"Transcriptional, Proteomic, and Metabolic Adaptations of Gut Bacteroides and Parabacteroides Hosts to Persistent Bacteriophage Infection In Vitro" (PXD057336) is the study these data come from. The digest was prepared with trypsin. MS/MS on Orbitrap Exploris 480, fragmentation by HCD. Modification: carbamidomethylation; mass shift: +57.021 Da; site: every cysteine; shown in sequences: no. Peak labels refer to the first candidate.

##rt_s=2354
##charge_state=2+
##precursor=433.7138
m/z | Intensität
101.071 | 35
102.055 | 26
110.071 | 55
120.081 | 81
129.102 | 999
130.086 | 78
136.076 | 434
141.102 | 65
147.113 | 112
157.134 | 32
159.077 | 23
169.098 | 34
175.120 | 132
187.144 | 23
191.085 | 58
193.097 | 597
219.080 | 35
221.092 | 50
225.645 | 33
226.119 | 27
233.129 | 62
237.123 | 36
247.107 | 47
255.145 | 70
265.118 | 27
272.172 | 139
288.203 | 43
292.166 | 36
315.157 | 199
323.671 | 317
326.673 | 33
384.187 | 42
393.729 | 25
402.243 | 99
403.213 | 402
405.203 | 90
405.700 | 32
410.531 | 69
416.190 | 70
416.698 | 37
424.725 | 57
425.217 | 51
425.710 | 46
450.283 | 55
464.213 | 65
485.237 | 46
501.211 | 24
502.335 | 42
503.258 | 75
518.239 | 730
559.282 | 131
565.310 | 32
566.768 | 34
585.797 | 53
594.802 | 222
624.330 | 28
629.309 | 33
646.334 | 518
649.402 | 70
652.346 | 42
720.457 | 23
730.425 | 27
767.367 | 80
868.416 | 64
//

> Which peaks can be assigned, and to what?
175.120: y1 | 272.172: y2 | 403.213: y3 | 518.239: y4 | 646.334: y5 | 323.671: y5(2+) | 405.203: y6(2+) | 221.092: b2 | 464.213: b4 | 255.145: y2-NH3 | 501.211: y4-NH3 | 629.309: y5-NH3 | 315.157: y5-NH3(2+) | 193.097: a2 | 292.166: int. YK | 136.076: Imm-Y

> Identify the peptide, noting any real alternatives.
- GYKDMPR: 99%

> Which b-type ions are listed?
b2 and b4.

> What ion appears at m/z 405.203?
Ion y6(2+) is the peak at m/z 405.203: the last 6 residues (YKDMPR), charge 2+.

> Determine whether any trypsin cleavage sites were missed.
After K3; 1 in total.

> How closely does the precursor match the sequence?
The m/z should be 433.7131 in theory, so the error is +1.6 ppm.